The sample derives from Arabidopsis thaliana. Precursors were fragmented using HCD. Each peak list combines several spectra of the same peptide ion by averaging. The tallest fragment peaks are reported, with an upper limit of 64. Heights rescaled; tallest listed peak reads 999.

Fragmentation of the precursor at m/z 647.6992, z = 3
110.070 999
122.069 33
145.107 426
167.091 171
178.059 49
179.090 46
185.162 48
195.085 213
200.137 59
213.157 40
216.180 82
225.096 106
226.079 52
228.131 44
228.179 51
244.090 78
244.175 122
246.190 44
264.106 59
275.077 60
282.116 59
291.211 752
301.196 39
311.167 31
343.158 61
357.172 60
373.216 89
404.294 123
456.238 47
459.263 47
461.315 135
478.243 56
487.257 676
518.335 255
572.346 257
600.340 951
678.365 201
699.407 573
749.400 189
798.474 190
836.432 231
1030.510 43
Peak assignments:
- y1+ +K[+144.1021], 291.211
- y2+ +I, 404.294
- y3+ +G, 461.315
- y4+ +G, 518.335
- y5+ +C[+57.0215], 678.365
- y6+ +A, 749.400
- y7+ +S, 836.432
- y9+ +GH, 1030.510
- b1+ +[+144.1021]-V, 244.175
- b2+ +E, 373.216
- b3+ +N, 487.257
- b4+ +I, 600.340
- b5+ +V, 699.407
- b6+ +V, 798.474
- y8-H2O++, 478.243
- a1+, 216.180
- a3+, 459.263
- a4+, 572.346
- int(GH-CO), 167.091
- int(IV-CO), 185.162
- int(GH), 195.085
- int(NI-CO), 200.137
- int(IV), 213.157
- int(HS), 225.096
- int(EN-H2O), 226.079
- int(NI), 228.131
- int(EN), 244.090
- int(GHS-H2O), 264.106
- int(C[+57.0215]GG), 275.077
- int(GHS), 282.116
- int(ENI), 357.172
- int(ENIV), 456.238
- Imm-H, 110.070
- tag ion, 145.107
Assignment: [+144.1021]-VENIVVIGHSAC[+57.0215]GGIK[+144.1021]
Match confidence: very high
Intensity explained: 95%
Cleavages seen: 14 of 15